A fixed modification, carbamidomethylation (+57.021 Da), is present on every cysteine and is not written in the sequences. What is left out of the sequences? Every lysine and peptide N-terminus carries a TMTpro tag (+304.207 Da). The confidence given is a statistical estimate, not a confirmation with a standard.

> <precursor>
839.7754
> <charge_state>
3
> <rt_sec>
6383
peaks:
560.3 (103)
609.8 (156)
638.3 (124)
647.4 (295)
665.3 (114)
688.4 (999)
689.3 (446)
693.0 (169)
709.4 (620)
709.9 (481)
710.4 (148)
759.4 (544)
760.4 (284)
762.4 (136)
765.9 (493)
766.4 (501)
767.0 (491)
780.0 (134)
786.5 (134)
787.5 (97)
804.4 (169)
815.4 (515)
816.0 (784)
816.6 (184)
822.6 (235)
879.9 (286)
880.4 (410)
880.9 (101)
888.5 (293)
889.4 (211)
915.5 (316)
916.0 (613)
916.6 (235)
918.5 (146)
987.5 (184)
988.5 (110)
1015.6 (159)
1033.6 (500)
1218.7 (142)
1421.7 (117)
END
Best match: WEDELAAVQALVEAPDTTVR [probable]
Mods: only the fixed ones | Protein: Arsenical pump-driving ATPase (KY5_2113c, A0A291Q5X0) | Protein positions: 184-203 | Taxon: Streptomyces formicae | Measured neutral mass: 2516.304 Da
Marked peaks:
| m/z | ion |
|---|---|
| 688.4 | y6 |
| 709.4 | b10++ |
| 916.0 | b14++ |
| 759.4 | y7 |
| 815.4 | b12++ |
| 766.4 | b11++ |
| 689.3 | y6 isotope |
| 880.4 | b13++ |
| 888.5 | y8 |
| 760.4 | y7 isotope |
| 889.4 | y8 isotope |
| 987.5 | y9 |
| 1218.7 | b8 |
| 988.5 | y9 isotope |

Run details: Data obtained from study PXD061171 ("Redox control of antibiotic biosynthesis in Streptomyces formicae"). The sample derives from Streptomyces formicae. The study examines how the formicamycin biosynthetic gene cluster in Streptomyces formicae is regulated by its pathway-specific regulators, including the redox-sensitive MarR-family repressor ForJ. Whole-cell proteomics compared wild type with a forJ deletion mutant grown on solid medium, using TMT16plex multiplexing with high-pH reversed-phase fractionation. The sample: material: whole-cell biomass; medium: SFM agar; time: 5 days growth. Proteins were subjected to digestion with trypsin. The fragmentation method was CID, and the measurements were made on Orbitrap Eclipse. Fragment masses are of low resolution, good to about 0.5 m/z.